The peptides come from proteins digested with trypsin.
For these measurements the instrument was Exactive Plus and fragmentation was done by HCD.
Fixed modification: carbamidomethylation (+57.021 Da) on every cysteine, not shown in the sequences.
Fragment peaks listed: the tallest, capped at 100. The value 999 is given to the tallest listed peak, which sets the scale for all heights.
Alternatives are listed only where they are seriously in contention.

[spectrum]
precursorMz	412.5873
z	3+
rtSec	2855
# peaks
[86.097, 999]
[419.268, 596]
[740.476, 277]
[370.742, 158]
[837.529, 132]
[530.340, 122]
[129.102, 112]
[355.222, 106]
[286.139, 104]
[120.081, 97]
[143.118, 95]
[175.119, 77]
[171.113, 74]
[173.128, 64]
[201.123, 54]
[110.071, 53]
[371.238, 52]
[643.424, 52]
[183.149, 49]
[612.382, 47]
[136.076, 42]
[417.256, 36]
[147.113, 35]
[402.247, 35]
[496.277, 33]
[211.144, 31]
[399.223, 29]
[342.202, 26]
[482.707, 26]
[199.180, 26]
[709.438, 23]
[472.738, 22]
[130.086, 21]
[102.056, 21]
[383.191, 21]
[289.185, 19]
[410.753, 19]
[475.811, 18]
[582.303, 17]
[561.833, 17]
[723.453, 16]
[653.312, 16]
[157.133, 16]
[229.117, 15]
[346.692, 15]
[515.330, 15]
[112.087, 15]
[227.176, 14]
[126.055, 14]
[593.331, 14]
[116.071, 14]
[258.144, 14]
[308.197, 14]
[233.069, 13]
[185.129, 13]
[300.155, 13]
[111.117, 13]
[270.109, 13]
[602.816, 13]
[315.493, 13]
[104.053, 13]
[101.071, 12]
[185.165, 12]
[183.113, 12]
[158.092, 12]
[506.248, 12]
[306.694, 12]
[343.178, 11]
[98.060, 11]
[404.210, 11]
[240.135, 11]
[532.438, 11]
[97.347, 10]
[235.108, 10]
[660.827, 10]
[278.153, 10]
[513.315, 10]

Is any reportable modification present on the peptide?
No, there is none to report.

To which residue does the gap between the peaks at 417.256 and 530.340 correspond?
The gap amounts to 113.084; the matching residue is leucine or isoleucine (L/I) at residue mass 113.084.

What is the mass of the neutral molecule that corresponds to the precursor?
It is 1234.740 Da, since (m/z − 1.00728) × 3 gives that value.

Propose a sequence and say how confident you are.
{"LGDLPPILNRK": "99%"}

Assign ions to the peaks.
147.113 is y(1) | 417.256 is y(3) | 530.340 is y(4) | 643.424 is y(5) | 740.476 is y(6) | 370.742 is y(6)^2 | 837.529 is y(7) | 419.268 is y(7)^2 | 475.811 is y(8)^2 | 561.833 is y(10)^2 | 171.113 is b(2) | 286.139 is b(3) | 399.223 is b(4) | 496.277 is b(5) | 593.331 is b(6) | 129.102 is y(1)-H2O | 130.086 is y(1)-NH3 | 513.315 is y(4)-NH3 | 723.453 is y(6)-NH3 | 410.753 is y(7)-NH3^2 | 143.118 is a(2) | 258.144 is a(3) | 183.149 is int LP-CO | 199.180 is int IL-CO | 201.123 is int DL-CO | 211.144 is int LP | 227.176 is int IL | 229.117 is int DL | 308.197 is int LPP | 383.191 is int GDLP | 86.097 is immonium L/I | 112.087 is immonium R-NH3

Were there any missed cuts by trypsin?
1; cleavage was missed after R10.

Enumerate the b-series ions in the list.
b2, b3, b4, b5 and b6.

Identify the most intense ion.
The ion immonium L/I accounts for m/z 86.097: the immonium ion of leucine or isoleucine.